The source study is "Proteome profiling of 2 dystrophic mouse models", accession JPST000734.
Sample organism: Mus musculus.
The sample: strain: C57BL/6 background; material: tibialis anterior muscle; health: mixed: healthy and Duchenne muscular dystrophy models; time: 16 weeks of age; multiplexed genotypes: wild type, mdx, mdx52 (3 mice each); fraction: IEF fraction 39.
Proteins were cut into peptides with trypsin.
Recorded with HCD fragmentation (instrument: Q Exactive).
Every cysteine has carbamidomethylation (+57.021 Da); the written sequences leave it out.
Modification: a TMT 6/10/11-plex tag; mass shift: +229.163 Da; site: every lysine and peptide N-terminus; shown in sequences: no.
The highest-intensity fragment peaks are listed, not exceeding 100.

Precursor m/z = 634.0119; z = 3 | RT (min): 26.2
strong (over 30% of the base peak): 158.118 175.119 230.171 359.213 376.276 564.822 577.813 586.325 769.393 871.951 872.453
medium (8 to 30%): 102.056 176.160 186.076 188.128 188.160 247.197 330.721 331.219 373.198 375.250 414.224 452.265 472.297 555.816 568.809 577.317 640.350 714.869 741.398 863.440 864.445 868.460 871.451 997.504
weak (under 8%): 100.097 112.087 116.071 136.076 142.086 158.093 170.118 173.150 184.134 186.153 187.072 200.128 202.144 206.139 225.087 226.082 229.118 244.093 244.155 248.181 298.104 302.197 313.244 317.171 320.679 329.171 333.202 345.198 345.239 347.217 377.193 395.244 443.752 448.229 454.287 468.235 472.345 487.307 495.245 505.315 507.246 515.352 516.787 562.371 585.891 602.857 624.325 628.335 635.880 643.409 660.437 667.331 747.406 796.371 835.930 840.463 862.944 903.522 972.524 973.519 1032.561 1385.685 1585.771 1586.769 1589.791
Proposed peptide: ELE(-h2o)GEVENEQKR
P(correct): 85%
Explained intensity: 37%
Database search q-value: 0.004
Explained peaks:
- 175.119: y1
- 660.437: y3
- 330.721: y3++
- 395.244: y4++
- 903.522: y5
- 452.265: y5++
- 1032.561: y6
- 516.787: y6++
- 714.869: y10++
- 359.213: b1
- 472.297: b2
- 640.350: b4
- 769.393: b5
- 868.460: b6
- 997.504: b7
- 158.093: y1-NH3
- 515.352: y2-NH3
- 643.409: y3-NH3
- 443.752: y5-NH3++
- 454.287: b2-H2O
- 331.219: a1
- 741.398: a5
- 840.463: a6
- 628.335: parent-NH3+++
- 298.104: internal E(-h2o)GE
- 102.056: immonium E
- 112.087: immonium R-NH3
- 230.171: tag ion